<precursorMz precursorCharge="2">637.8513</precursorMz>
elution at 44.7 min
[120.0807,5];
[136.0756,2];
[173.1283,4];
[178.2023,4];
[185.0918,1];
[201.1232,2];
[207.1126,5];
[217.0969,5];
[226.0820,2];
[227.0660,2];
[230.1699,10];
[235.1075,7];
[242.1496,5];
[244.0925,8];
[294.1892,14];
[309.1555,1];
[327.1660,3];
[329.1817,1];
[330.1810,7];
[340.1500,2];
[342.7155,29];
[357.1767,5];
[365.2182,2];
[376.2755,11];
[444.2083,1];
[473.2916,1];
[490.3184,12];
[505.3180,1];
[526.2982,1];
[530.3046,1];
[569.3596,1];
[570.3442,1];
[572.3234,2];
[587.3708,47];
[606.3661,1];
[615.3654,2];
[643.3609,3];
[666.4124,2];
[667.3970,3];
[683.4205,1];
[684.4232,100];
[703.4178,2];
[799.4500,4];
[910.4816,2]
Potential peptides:
1. FSLQDPPNK(tmt) (confidence 99%)
Modified residues: a TMT 6/10/11-plex tag on K9
Precursor mass error: +0.9 ppm
Backbone bonds with an ion: 6 of 8
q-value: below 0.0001
Precursor neutral mass: 1273.688 Da
Order not shown by the fragments: F1-S2, L3-Q4
Peak labels: y(4) = 684.4232 | y(3) = 587.3708 | y(4)++ = 342.7155 | y(2) = 490.3184 | y(1) = 376.2755 | intact tag = 230.1699 | internal-QD = 244.0925 | b(2) = 235.1075 | b(3)-H2O = 330.1810 | immonium F = 120.0807 | b(2)-H2O = 217.0969 | internal-LQD = 357.1767 | a(2) = 207.1126 | internal-LQ = 242.1496 | internal-SL-CO = 173.1283 | y(5) = 799.4500 | y(4)-NH3 = 667.3970 | y(4)-H2O = 666.4124 | internal-SL = 201.1232 | y(6)-NH3 = 910.4816 | y(2)-NH3 = 473.2916 | internal-SLQ = 329.1817 | internal-PPN = 309.1555 | y(3)-NH3 = 570.3442 | internal-SLQD = 444.2083 | y(3)-H2O = 569.3596

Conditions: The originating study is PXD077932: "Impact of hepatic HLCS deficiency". This one is from Mus musculus. Sample conditions: run type: fraction series; material: liver; genotype: Hlcs floxed; time: 24 h fasted; tmt mix: eGFP-injected control and iCre-injected Hlcs liver knockout; fraction: 17. Protease for the digest: trypsin. Fragment spectra were generated by HCD and measured on Orbitrap Fusion Lumos.